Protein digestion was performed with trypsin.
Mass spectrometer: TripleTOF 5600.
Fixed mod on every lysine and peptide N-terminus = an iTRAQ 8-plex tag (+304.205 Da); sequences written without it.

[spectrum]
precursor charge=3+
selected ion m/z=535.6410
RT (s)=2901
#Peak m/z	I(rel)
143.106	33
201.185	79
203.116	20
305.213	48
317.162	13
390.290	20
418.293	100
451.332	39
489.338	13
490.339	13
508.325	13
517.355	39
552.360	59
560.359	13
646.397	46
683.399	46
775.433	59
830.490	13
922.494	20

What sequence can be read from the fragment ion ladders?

The precursor ion at m/z 535.6410 carries charge 3+, so its neutral mass is 1603.901 Da.

Stepping through the b ions from the N-terminus, beginning from a proton (1.007):
b1 418.293: +417.286 = L/I with the terminal +304.21
b2 517.355: +99.062 = V
b3 646.397: +129.042 = E
b4 775.433: +129.036 = E
b5 922.494: +147.061 = F
(MH+ - H2O) less the final b ion: 664.40 = residues left unassigned

Sequence with mass gaps: LVEEF{664.40}. Leu and Ile weigh the same, so both are written L.

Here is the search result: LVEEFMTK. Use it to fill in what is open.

MTK(+304.21) weighs 664.388, for the gap of 664.40.
The whole peptide comes to 1603.910 Da, against 1603.901 measured.

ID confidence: 99%
Peak identities: [(451.332, "y1"), (552.360, "y2"), (683.399, "y3"), (830.490, "y4"), (418.293, "b1"), (517.355, "b2"), (646.397, "b3"), (775.433, "b4"), (922.494, "b5"), (390.290, "a1"), (305.213, "whole tag")]